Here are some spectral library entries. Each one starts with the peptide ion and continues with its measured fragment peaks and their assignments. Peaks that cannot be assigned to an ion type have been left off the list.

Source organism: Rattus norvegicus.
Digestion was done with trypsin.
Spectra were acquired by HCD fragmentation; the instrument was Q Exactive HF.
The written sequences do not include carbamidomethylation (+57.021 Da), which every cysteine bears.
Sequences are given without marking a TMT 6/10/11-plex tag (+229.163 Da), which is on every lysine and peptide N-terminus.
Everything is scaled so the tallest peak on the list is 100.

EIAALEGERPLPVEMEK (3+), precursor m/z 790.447
#1 230.171  100 intact tag
#2 331.218  16 a(1)
#3 359.213  47 b(1)
#4 376.277  37 y(1)
#5 472.298  21 b(2)
#6 481.262  10 y(6)^2
#7 543.334  12 b(3)
#8 599.836  27 b(9)^2
#9 614.372  14 b(4)
#10 636.361  11 y(3)
#11 664.381  13 y(9)^2
#12 727.449  11 b(5)
#13 757.418  19 y(11)^2
#14 856.498  21 b(6)
#15 961.525  16 y(6)
#16 1042.566  9 b(8)
#17 1171.661  20 y(8)
Confidence in the match: very high

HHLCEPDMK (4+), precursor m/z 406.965
#1 102.056  9 E immonium
#2 104.053  20 M immonium
#3 110.072  13 H immonium
#4 230.171  33 intact tag
#5 252.648  9 b(2)^2
#6 309.191  8 b(3)^2
#7 367.229  14 b(1)
#8 376.276  100 y(1)
#9 389.204  14 b(4)^2
#10 453.727  27 b(5)^2
#11 504.291  18 b(2)
#12 507.322  15 y(2)
#13 559.758  6 b(7)^2
#14 617.372  10 b(3)
#15 777.396  3 b(4)
Confidence in the match: very high

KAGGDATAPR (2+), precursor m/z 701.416
#1 112.088  2 R-NH3 immonium
#2 158.093  4 y(1)-NH3
#3 175.119  39 y(1)
#4 230.170  13 intact tag
#5 255.145  10 y(2)-NH3
#6 272.173  6 y(2)
#7 343.207  1 y(3)
#8 515.294  25 y(5)
#9 565.834  2 b(8)^2
#10 587.429  4 b(1)
#11 658.468  2 b(2)
#12 669.337  100 y(7)-H2O
#13 692.408  2 precursor-H2O^2
#14 815.402  4 y(9)
#15 887.539  17 b(5)
Confidence in the match: very high

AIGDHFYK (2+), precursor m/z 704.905
#1 110.072  22 H immonium
#2 136.076  9 Y immonium
#3 230.170  100 intact tag
#4 273.213  19 a(1)
#5 301.208  31 b(1)
#6 376.276  47 y(1)
#7 386.297  7 a(2)
#8 414.291  21 b(2)
#9 471.315  5 b(3)
#10 539.341  28 y(2)
#11 586.341  77 b(4)
#12 686.413  21 y(3)
#13 695.900  20 precursor-H2O^2
#14 696.395  21 precursor-NH3^2
#15 723.402  16 b(5)
#16 823.470  55 y(4)
#17 842.476  5 a(6)
#18 870.470  15 b(6)
#19 938.494  6 y(5)
#20 995.518  20 y(6)
#21 1033.540  8 b(7)
#22 1108.606  11 y(7)
Confidence in the match: very high

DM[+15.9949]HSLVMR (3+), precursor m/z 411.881
#1 110.072  100 H immonium
#2 158.092  12 y(1)-NH3
#3 175.119  35 y(1)
#4 230.171  98 intact tag
#5 306.162  13 y(2)
#6 345.199  38 b(1)
#7 390.549  9 precursor-CH4SO^3
#8 405.228  35 y(3)
#9 492.235  11 b(2)
#10 518.314  23 y(4)
#11 605.347  51 y(5)
Confidence in the match: very high